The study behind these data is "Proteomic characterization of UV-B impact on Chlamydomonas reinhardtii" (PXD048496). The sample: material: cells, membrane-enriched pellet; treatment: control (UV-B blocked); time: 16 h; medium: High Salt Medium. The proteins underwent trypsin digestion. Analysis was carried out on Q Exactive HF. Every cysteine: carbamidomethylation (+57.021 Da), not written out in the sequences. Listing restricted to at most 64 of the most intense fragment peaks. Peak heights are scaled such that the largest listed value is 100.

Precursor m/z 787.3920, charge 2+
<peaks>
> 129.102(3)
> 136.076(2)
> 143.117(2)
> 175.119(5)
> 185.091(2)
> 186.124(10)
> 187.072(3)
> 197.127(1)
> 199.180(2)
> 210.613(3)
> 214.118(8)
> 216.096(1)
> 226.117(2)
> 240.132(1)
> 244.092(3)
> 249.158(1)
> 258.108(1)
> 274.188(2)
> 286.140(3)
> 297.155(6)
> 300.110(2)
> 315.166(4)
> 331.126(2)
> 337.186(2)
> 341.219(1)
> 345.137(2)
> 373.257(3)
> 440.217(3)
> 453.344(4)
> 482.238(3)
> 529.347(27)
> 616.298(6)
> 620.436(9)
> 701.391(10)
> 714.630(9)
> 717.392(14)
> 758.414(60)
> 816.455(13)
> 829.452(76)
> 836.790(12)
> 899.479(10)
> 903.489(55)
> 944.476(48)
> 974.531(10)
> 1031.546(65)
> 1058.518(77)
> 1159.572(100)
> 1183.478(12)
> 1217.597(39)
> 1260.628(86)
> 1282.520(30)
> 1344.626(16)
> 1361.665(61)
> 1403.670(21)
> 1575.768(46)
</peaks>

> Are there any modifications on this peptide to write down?
The answer is no.

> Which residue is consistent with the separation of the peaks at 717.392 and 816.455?
Observed difference: 99.063. Matching residue: valine (V). Residue mass: 99.068.

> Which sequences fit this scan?
AVGEGEGASVNTEVVR, probability 99%

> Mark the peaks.
143.117 -> a2, 175.119 -> y1, 216.096 -> internal-GAS, 244.092 -> internal-GEG, 258.108 -> internal-EGA, 274.188 -> y2, 286.140 -> internal-VGE, 297.155 -> internal-VNT-18, 315.166 -> internal-VNT, 373.257 -> y3, 717.392 -> y6, 816.455 -> y7, 903.489 -> y8, 974.531 -> y9, 1031.546 -> y10, 1217.597 -> y12, 1403.670 -> y14

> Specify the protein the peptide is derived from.
Tr-type G domain-containing protein (CHLRE_01g006150v5, A0A2K3E517), residues 6 to 21.